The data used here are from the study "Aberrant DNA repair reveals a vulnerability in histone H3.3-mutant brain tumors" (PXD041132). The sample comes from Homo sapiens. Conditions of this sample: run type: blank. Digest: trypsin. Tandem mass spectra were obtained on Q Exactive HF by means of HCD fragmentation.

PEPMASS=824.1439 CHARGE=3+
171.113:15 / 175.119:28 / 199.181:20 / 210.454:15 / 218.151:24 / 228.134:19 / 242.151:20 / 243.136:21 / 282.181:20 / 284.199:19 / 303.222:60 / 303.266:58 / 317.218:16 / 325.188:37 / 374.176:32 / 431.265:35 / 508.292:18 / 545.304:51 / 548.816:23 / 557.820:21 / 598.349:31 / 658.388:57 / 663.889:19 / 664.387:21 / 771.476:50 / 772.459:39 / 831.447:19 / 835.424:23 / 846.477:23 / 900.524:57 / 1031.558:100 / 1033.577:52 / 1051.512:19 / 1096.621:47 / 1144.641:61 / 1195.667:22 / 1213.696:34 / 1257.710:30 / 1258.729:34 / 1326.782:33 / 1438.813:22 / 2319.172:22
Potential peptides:
#1 IGLFGGAGVGK(prop)TVLIMELINNVAK [80%]
#2 anything else [20%]
Precursor neutral mass: 2469.410 Da
Assignments: 218.151 [y2]; 317.218 [y3]; 658.388 [y6]; 771.476 [y7]; 900.524 [y8]; 1031.558 [y9]; 1144.641 [y10]; 1257.710 [y11]; 171.113 [b2]; 284.199 [b3]; 431.265 [b4]; 545.304 [b6]; 557.820 [b12++]; 1213.696 [b13]; 1326.782 [b14]; 663.889 [b14++]; 1096.621 [b12-H2O]; 548.816 [b12-H2O++]; 1195.667 [b13-H2O]; 598.349 [b13-H2O++]; 228.134 [internal IN]; 242.151 [internal GK(prop)]; 243.136 [internal EL]; 374.176 [internal IME]; 664.387 [b14++ M+1]